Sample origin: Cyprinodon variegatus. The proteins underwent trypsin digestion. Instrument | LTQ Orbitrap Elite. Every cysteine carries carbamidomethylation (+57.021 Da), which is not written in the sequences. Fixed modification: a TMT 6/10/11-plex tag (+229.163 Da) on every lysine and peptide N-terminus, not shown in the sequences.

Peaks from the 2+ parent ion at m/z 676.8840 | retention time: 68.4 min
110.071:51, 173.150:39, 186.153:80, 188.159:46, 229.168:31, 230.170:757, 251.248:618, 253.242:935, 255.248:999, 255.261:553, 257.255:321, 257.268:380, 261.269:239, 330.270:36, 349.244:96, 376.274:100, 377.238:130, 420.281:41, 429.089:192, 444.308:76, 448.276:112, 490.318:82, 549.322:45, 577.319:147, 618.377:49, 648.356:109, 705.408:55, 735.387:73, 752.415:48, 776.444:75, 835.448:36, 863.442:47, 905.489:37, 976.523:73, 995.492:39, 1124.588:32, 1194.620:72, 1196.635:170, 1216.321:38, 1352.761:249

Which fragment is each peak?
230.170 → intact tag
349.244 → a1
376.274 → y1
377.238 → b1
420.281 → a2
448.276 → b2
490.318 → y2
549.322 → a3
577.319 → b3
618.377 → y3
648.356 → b4
705.408 → y4
735.387 → b5
776.444 → y5
835.448 → a6
863.442 → b6
905.489 → y6
976.523 → y7
1352.761 → p

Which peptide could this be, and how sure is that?
FAEASQNK
Reliability: very high, 99%

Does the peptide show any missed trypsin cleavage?
None were missed.